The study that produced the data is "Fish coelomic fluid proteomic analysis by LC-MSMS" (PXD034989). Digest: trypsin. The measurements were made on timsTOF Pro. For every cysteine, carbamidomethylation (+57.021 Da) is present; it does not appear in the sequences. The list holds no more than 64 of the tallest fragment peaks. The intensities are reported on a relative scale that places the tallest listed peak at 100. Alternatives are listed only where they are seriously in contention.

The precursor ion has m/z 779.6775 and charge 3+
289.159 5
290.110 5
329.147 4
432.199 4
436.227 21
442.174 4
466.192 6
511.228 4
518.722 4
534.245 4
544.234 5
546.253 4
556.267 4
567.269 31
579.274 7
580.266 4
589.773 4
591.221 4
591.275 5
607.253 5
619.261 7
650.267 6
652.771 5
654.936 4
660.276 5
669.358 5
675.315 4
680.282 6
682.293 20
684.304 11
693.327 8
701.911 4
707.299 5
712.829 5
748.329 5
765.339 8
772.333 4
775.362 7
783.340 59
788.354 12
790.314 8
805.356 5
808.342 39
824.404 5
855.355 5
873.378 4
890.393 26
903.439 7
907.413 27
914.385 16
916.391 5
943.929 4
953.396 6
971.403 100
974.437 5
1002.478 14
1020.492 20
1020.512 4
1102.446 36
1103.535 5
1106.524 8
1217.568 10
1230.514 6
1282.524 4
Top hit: TSYNLNDVLSQMGMTDMFGGR
Chance of being right: 99%
PTMs: none | Precursor error: -5.5 ppm | Matched intensity: 70% | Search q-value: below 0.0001 | Measured neutral mass: 2336.011 Da
Labelled peaks: 289.159: y3, 436.227: y4, 466.192: b4, 567.269: y5, 579.274: b5, 650.267: y12-H2O^2, 675.315: b6-H2O, 682.293: y6, 693.327: b6, 707.299: y13-NH3^2, 765.339: y14^2, 783.340: y7, 808.342: b7, 890.393: b8-NH3, 907.413: b8, 914.385: y8, 953.396: y9-H2O, 971.403: y9, 1002.478: b9-H2O, 1020.492: b9, 1102.446: y10, 1217.568: b11-H2O, 1230.514: y11